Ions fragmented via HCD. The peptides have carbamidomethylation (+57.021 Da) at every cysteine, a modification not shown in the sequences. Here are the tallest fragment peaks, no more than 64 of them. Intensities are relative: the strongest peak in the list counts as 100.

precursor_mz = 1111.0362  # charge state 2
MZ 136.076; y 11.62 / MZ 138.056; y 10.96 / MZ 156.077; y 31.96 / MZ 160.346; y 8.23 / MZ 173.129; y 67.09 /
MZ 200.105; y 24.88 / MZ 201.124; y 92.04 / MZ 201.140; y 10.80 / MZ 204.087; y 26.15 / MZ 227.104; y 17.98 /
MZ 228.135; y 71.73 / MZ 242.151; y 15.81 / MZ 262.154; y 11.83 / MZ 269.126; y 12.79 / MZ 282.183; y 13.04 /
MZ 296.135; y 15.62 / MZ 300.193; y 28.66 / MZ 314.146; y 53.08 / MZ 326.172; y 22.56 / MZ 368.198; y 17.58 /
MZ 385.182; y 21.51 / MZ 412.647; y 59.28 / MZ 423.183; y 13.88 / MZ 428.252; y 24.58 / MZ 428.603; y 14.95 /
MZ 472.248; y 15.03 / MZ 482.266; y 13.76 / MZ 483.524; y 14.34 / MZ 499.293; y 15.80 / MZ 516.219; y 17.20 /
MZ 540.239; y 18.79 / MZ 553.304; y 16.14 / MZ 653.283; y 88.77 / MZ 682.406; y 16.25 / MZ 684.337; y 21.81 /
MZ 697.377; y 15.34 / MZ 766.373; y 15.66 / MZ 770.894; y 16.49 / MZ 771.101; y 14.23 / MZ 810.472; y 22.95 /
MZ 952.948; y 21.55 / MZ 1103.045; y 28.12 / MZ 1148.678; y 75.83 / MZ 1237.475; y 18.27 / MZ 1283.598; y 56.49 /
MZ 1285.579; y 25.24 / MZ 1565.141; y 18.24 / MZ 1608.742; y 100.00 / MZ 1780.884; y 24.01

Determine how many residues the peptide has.
It has 20 residues.

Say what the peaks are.
156.077 → y1
173.129 → a2
200.105 → internal QA
201.124 → b2
227.104 → internal PE
228.135 → internal VQ
282.183 → b3-H2O
300.193 → b3
314.146 → internal QAN
326.172 → internal PEV
385.182 → y3
428.252 → b4
482.266 → b5-NH3
499.293 → b5
516.219 → y4
653.283 → y5
766.373 → y6
952.948 → y17-NH3++
1283.598 → y11
1608.742 → y14

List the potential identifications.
{"SLVQANPEVAMDSIIHMTQH": "99%"}

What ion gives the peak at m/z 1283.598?
Assignment for m/z 1283.598: y11, i.e. the last 11 residues (AMDSIIHMTQH), charge 1+.

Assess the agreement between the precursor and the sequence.
The calculated m/z equals 1111.0406; accordingly, the error equals -4.0 ppm.

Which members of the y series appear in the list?
y1, y3, y4, y5, y6, y11 and y14.

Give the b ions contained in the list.
b2, b3, b4 and b5.